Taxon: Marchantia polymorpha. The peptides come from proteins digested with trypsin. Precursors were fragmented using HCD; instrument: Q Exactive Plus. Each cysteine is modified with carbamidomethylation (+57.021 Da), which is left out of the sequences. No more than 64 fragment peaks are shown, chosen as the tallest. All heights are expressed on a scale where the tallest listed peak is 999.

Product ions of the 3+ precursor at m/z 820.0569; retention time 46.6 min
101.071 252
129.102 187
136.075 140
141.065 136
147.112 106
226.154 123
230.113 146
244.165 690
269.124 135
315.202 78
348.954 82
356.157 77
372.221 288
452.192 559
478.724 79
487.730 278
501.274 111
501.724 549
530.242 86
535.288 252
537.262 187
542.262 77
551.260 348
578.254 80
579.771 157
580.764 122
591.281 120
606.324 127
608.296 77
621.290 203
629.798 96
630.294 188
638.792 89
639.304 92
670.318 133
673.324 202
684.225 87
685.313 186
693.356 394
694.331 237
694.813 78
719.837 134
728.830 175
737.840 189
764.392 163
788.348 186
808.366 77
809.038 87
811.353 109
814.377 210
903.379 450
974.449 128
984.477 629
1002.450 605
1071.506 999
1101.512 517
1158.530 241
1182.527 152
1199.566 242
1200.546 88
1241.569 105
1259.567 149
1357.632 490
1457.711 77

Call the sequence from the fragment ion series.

Neutral mass 2457.149 Da (precursor m/z 820.0569, 3+).

y-ion ladder, read starting at the C-terminus, from H2O plus a proton (19.018):
y1 147.112: +128.094 = K
y2 244.165: +97.053 = P
y3 315.202: +71.037 = A
y4 372.221: +57.019 = G
y5 535.288: +163.067 = Y
y6 606.324: +71.036 = A
y7 693.356: +87.032 = S
y8 764.392: +71.036 = A
y10 984.477: +220.085 = tentatively G + Y, order unknown
y11 1071.506: +87.029 = S
y12 1199.566: +128.060 = Q
y14 1357.632: +158.066 = tentatively A + S, or G + T, order unknown
The gap from the last y ion to the whole peptide (MH+) is 1100.52, which corresponds to an open gap

b ladder, starting at 1.007 for a proton, read from the N-terminus:
b(n) 501.274: +500.267 = an open gap
b(n) 673.324: +172.050 = tentatively D + G, order unknown
b(n) 788.348: +115.024 = D
b(n) 903.379: +115.031 = D
b(n) 1002.450: +99.071 = V
b(n) 1101.512: +99.062 = V
b(n) 1158.530: +57.018 = G

b 1158.530 plus y 1199.566 differs from the neutral mass plus two protons by 101.07 = T

Result: <gap 500.267><gap 172.050>DDVVGTQS<gap 220.085>ASAYGAPK, incomplete where a mass is shown.

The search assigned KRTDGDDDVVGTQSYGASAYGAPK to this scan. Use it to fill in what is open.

500.267 = KRTD (calculated 500.271)
172.050 = GD (calculated 172.048)
220.085 = YG (calculated 220.085)
Peptide mass: 2457.141 Da (calculated).

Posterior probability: 99%
Explained peaks:
101.071 imm. Q
129.102 y1-H2O+
136.075 imm. Y
147.112 y1+
226.154 y2-H2O+
230.113 internal-TQ
244.165 y2+
315.202 y3+
372.221 y4+
452.192 b8++
501.274 b4+
501.724 b9++
535.288 y5+
551.260 b10++
579.771 b11++
591.281 y12-H2O++
606.324 y6+
621.290 b12-H2O++
630.294 b12++
670.318 y14-H2O++
673.324 b6+
685.313 b13-H2O++
693.356 y7+
728.830 b14-H2O++
737.840 b14++
764.392 y8+
788.348 b7+
814.377 precursor-NH3+++
903.379 b8+
974.449 a9+
984.477 y10+
1002.450 b9+
1071.506 y11+
1101.512 b10+
1158.530 b11+
1182.527 y12-NH3+
1199.566 y12+
1241.569 b12-H2O+
1357.632 y14+